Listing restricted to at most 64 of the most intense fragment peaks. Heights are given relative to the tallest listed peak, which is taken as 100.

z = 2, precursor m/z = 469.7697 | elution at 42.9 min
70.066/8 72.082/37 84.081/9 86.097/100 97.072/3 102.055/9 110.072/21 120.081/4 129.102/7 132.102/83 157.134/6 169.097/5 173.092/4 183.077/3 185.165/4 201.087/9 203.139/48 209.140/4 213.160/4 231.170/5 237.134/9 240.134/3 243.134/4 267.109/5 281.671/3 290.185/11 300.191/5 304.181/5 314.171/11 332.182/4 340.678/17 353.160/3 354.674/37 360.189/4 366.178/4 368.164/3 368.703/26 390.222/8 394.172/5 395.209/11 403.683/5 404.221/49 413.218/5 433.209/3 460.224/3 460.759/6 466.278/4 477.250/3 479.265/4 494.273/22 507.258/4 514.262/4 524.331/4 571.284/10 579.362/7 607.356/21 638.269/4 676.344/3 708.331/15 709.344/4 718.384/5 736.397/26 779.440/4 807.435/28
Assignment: KEHVIEAL
ID confidence: 0.99
Could also be: none
Modifications: none
Matched intensity: 74%
Cleavages seen: 4 of 7
From protein: Large ribosomal subunit protein uL16 (RPL10, P27635)
Species: Homo sapiens
Residues the ladder does not order: K1-V4
Fragment annotation:
- immonium V, 72.082
- immonium K-NH3, 84.081
- immonium L/I, 86.097
- immonium E, 102.055
- immonium H, 110.072
- y1, 132.102
- internal-EA-CO, 173.092
- internal-EA-H2O, 183.077
- internal-VI-CO, 185.165
- internal-EA, 201.087
- y2, 203.139
- internal-HV-CO, 209.140
- internal-VI, 213.160
- internal-HV, 237.134
- b2-H2O, 240.134
- internal-IE, 243.134
- internal-EH, 267.109
- b5²⁺, 304.181
- y3-H2O, 314.171
- y3, 332.182
- b6-NH3²⁺, 360.189
- internal-EHV, 366.178
- b6²⁺, 368.703
- b7²⁺, 404.221
- prec-H2O²⁺, 460.759
- a4, 466.278
- b4-NH3, 477.250
- internal-EHVI, 479.265
- b4, 494.273
- a5, 579.362
- b5, 607.356
- b6-H2O, 718.384
- b6, 736.397
- a7, 779.440
- b7, 807.435

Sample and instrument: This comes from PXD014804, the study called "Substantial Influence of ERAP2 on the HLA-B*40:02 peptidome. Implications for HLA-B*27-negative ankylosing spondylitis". The sample was sourced from Homo sapiens. Experimental condition: strain: HMy2.C1R transfected with HLA-B*40:02; material: B lymphoblastoid cells; extract: HLA class I-bound peptides (W6/32 immunoaffinity, acid elution). Prep note: protease digestion skipped. Instrument used: Q Exactive. Fragmentation used: HCD.